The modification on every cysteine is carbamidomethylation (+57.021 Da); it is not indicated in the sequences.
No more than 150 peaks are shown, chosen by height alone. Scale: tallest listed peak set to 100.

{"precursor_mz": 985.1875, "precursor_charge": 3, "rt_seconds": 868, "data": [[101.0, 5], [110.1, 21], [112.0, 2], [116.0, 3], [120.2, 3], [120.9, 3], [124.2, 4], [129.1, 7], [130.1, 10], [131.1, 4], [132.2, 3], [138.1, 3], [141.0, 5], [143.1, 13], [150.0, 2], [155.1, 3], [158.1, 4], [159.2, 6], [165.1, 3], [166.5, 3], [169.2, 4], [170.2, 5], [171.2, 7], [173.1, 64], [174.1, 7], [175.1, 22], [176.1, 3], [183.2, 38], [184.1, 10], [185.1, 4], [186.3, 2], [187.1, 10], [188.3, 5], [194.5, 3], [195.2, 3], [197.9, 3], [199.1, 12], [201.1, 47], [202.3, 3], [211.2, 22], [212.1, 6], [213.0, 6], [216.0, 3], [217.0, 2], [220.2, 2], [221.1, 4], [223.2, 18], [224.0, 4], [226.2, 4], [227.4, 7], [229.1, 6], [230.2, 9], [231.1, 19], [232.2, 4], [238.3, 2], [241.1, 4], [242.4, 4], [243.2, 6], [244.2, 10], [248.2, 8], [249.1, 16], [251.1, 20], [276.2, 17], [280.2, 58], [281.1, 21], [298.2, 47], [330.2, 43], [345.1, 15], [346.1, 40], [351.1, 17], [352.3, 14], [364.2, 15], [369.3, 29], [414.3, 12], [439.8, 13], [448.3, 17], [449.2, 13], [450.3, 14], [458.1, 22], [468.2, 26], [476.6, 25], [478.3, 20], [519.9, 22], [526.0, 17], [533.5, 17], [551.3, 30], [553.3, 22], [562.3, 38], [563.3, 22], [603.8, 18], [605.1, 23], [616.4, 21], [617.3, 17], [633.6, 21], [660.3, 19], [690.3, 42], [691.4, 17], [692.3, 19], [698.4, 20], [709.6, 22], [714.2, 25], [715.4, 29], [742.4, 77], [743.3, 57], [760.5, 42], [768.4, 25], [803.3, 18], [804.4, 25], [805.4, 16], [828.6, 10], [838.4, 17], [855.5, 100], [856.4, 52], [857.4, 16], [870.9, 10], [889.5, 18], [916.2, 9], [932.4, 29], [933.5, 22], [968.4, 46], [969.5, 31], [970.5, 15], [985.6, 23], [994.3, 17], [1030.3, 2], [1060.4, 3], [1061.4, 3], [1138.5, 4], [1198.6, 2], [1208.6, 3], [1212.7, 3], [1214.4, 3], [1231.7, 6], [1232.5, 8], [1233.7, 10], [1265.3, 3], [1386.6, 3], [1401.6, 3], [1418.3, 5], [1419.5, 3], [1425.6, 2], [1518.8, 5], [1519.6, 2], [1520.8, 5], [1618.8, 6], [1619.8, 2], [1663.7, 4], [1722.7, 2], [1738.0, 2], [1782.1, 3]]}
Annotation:
* 110.1 = imm(H)
* 120.2 = imm(F)
* 158.1 = y1-NH3
* 173.1 = a2
* 175.1 = y1
* 183.2 = b2-H2O
* 201.1 = b2
* 330.2 = b3
* 346.1 = y5++
* 448.3 = y3
* 533.5 = b9++
* 562.3 = y4
* 616.4 = y10++
* 633.6 = b11++
* 690.3 = y5
* 691.4 = y5 isotope
* 709.6 = y12++ or b13-H2O++
* 742.4 = b6
* 803.3 = y6
* 838.4 = b7-NH3
* 855.5 = b7
* 856.4 = b7 isotope
* 889.5 = b24+++
* 932.4 = y7
* 933.5 = y7 isotope
* 968.4 = b8
* 969.5 = b8 isotope
* 1231.7 = y10
Ranked matches:
1. TVEFQHIIPISAVTGEGIEELKNCIR (confidence 98%)
Modified residues: only the fixed ones | Formula: C130H213N35O41S | Monoisotopic mass: 2952.5379 Da | Bond coverage: 15 of 25 | Precursor neutral mass: 2952.541 Da | Residues whose order the peaks leave open: T1-V2, F4-H6, I10-S11, A12-E16, G17-E19

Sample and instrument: Proteins were proteolysed with trypsin. MS/MS acquired on Orbitrap Fusion Lumos. Low-resolution MS/MS; allow 0.5 m/z on fragment masses.